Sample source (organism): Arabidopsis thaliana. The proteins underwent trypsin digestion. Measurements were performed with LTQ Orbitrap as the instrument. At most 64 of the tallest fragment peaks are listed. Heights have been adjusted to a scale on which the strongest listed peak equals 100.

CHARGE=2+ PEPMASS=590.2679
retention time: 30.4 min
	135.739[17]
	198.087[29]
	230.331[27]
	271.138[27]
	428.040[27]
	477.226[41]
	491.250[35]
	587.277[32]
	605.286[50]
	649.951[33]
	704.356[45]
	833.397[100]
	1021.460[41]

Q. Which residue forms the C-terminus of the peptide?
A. Lysine (K).

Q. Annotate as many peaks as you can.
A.
m/z 477.226: y4
m/z 605.286: y5 +Q
m/z 704.356: y6 +V
m/z 833.397: y7 +E
m/z 1021.460: y9 +GM
m/z 587.277: y5-H2O
m/z 198.087: b3-H2O

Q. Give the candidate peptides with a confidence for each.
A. ASGMEVQSDQK (0.99)

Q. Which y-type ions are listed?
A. y4, y5, y6, y7 and y9.